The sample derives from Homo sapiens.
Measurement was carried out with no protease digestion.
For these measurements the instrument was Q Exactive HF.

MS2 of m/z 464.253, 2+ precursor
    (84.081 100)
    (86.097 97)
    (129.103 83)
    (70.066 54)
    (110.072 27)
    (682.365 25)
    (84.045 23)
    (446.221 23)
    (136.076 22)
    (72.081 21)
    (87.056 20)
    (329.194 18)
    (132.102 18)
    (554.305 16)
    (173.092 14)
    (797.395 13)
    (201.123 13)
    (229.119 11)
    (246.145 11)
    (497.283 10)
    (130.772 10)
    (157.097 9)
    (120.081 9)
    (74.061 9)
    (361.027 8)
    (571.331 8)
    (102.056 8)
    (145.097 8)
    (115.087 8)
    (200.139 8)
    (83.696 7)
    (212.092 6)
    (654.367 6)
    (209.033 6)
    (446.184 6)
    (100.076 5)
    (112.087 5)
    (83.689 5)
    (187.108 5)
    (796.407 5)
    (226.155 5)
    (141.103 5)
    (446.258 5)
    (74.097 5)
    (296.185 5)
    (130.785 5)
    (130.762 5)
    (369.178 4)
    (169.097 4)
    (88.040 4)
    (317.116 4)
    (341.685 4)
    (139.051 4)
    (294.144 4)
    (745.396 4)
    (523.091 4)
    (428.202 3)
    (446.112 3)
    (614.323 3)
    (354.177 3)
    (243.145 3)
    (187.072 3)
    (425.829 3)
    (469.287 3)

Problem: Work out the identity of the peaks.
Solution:
Imm-L/I 86.097
Imm-P 70.066
b7 682.365
Imm-Q-NH3 84.045
Imm-N 87.056
b3 329.194
y1 132.102
b6 554.305
b2 173.092
y2-NH3 229.119
y2 246.145
b5 497.283
Imm-T 74.061
a2 145.097
a7 654.367
Imm-R-NH3 112.087
b8 796.407
b7^2 341.685
internal-PAGQ 354.177
a5 469.287

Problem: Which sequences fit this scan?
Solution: ATRPAGQNL (confidence 99%)